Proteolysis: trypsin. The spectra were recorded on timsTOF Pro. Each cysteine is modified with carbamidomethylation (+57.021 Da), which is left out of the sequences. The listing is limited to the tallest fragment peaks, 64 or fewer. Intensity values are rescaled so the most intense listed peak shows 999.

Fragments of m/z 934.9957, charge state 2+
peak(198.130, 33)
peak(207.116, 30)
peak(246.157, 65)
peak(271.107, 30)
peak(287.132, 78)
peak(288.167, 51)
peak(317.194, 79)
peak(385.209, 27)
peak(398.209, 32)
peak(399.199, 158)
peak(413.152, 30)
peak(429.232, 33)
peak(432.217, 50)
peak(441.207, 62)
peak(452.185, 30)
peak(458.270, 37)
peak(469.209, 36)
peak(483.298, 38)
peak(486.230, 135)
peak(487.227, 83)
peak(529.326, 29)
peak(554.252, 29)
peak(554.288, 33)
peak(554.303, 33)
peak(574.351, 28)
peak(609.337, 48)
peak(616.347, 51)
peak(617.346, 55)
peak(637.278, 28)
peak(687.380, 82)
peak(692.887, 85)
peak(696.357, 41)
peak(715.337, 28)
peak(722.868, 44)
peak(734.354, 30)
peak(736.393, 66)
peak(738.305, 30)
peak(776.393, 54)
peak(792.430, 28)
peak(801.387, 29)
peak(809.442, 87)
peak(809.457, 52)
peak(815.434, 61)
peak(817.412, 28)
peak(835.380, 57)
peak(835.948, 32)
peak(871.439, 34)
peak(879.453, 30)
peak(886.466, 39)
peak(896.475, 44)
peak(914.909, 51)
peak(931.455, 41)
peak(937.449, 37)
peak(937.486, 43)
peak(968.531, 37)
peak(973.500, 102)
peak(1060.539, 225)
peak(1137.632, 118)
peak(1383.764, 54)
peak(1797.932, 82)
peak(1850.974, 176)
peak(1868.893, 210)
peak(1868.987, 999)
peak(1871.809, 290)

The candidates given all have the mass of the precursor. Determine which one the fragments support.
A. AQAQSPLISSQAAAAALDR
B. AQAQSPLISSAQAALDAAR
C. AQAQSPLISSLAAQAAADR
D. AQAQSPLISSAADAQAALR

Best fit: B
A count of matched b and y ions gives 12 for A, 16 for B, 11 for C and 11 for D.

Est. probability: 0.99
Fragment annotation:
ion	m/z
y_2	246.157
int(AQS)	287.132
y_3	317.194
b_4	399.199
y_4	432.217
b_5-NH3	469.209
b_5	486.230
y_6	616.347
y_7	687.380
b_7	696.357
b_8-NH3	792.430
b_8	809.457
y_8	815.434
b_9-NH3	879.453
y_9	886.466
b_9	896.475
y_10	973.500
y_11	1060.539
y_14	1383.764
y_18	1797.932
parent	1868.987